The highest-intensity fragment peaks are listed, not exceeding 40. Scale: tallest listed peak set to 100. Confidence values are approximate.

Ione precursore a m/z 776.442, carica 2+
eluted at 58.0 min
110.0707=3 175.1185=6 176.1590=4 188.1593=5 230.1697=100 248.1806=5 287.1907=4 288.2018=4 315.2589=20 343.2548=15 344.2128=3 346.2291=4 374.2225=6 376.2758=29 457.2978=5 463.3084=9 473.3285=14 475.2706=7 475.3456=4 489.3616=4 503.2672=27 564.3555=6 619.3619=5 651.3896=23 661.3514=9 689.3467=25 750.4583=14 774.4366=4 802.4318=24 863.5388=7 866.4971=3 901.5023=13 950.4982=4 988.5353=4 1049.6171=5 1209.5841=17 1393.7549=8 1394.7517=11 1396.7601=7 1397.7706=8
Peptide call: [TMT6plex]-GSEWLVSTSK[TMT6plex]
Probability: 99%
Not ruled out: none
Mods: a TMT 6/10/11-plex tag on the N-terminus and a TMT 6/10/11-plex tag on K10
Calculated monoisotopic mass: 1550.8710 Da
Explained intensity: 67%
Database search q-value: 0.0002
Protein's organism: Mus musculus
Stretches of unproven order: none
Matched peaks: [(230.17, "tag ion"), (287.19, "b1"), (346.23, "a2"), (374.22, "b2"), (376.28, "y1"), (463.31, "y2"), (475.27, "a3"), (503.27, "b3"), (564.36, "y3"), (651.39, "y4"), (661.35, "a4"), (689.35, "b4"), (750.46, "y5"), (774.44, "a5"), (802.43, "b5"), (863.54, "y6"), (901.50, "b6"), (988.54, "b7"), (1049.62, "y7")]

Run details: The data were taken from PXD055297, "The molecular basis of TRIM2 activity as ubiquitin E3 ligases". Organisms in this study: Homo sapiens and Mus musculus. Recorded for this sample: method: TMT isobaric labelling, high pH reversed-phase fractionation, nanoLC-MS/MS DDA; fraction: fraction 3. Proteolytic enzyme: trypsin. Fragmented by HCD.